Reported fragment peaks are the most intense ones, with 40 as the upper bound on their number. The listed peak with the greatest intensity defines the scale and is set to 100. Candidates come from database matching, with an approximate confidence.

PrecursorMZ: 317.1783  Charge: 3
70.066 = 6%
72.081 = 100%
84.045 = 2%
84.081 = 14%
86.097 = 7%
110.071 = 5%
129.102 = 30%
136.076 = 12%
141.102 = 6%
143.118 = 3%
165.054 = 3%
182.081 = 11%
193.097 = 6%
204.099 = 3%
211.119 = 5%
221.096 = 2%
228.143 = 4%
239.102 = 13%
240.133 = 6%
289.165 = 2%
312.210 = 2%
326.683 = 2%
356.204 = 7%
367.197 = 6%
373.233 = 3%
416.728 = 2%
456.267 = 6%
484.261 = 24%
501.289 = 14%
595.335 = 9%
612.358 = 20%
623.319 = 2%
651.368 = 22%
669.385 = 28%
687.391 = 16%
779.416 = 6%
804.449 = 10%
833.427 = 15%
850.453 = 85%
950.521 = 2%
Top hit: VARAGQKGY (confident)
Mods: none
Formula: C41H68N14O12
Calculated mass: 948.5141 Da
Precursor error: -1.1 ppm
Intensity explained: 54%
Bonds covered: 7 of 8
Protein match: Large ribosomal subunit protein uL3 (RPL3, P39023)
Protein's organism: Homo sapiens
Stretches of unproven order: A4-G5
Peak assignments:
imm V	72.08
y8+	850.45
y8-NH3+	833.43
imm K-NH3	84.08
y2+	239.10
imm Y	136.08
y1+	182.08
internal ARAG	356.20
y3+	367.20
y7+	779.42
b5++	228.14
a2+	143.12
imm Q-NH3	84.05
y6+	623.32

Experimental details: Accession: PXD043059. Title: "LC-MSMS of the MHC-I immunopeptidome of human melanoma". The sample was prepared from Homo sapiens. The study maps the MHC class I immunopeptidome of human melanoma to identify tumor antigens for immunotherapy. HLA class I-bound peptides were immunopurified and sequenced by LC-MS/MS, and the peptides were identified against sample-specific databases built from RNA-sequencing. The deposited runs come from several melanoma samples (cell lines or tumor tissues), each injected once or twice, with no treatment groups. The sample: extract: MHC class I immunoprecipitated peptides. A protease was not used on the sample before the peptides were measured. The mass spectrometer used for acquisition was orbitrap.